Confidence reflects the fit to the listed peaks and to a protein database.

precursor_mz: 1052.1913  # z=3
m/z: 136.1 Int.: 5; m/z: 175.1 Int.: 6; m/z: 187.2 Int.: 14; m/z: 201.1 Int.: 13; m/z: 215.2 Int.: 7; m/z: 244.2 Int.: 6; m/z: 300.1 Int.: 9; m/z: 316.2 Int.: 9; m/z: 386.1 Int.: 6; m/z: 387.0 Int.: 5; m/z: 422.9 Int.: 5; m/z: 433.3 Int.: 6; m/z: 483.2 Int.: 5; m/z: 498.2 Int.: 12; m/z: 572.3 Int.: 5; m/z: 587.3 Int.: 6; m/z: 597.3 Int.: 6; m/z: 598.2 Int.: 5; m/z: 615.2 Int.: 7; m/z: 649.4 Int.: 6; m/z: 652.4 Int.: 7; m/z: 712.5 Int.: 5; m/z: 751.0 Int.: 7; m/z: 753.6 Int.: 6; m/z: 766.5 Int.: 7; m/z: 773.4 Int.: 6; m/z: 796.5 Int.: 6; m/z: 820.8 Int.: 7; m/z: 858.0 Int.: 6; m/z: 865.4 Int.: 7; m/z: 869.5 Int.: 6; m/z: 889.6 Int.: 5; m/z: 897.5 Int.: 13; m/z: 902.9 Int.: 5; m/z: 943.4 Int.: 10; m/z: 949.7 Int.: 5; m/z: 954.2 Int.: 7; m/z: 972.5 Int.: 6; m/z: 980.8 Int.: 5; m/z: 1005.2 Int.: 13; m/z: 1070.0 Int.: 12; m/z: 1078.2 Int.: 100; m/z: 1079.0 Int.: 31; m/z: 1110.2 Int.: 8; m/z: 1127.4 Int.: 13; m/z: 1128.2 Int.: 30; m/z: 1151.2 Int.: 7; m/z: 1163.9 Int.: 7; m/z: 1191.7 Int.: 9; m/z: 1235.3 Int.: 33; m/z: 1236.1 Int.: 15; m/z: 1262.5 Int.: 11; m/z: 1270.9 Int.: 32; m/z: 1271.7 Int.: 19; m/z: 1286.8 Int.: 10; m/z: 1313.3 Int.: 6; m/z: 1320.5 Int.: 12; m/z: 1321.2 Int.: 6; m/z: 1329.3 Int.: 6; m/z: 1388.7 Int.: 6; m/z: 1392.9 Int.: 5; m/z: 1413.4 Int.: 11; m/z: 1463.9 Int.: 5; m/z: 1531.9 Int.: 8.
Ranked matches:
#1 SLEGEVASQVPNTLNEVTPEKLDMTNNPK (probable)
Mods: none | Formula: C133H220N36O50S | Calculated mass: 3153.5500 Da | Intensity explained: 41% | Cleavages seen: 11 of 28 | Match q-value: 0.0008 | Protein's organism: Mus musculus | Measured neutral mass: 3153.552 Da | Residues whose order the peaks leave open: S1-L2, G4-E5, P11-L14, N15-T18, P19-N27, P28-K29
Peak labels: 244.2 [y2], 1286.8 [y11], 865.4 [y15^2], 1078.2 [y19^2], 1127.4 [y20^2], 1191.7 [y21^2], 1235.3 [y22^2], 1270.9 [y23^2], 1320.5 [y24^2], 1413.4 [y26^2], 201.1 [b2], 773.4 [b8], 498.2 [b5-H2O], 597.3 [b6-H2O], 587.3 [a6]

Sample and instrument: Origin (species): Mus musculus. The study seeks binding partners of the synaptic protein CTNND2 (delta-catenin) in developing synapses. Synaptic membrane fractions from postnatal day 15 mouse brains were immunoprecipitated with an anti-CTNND2 antibody or control rabbit IgG, and the bound proteins were identified by LC-MS/MS. Recorded for this sample: strain: Swiss; material: brain synaptic membrane fraction; time: postnatal day 15. Peptides were produced with trypsin as the protease. Fragmentation was carried out by HCD, with Orbitrap Fusion as the instrument. The fragment scans are low resolution (about ±0.5 m/z).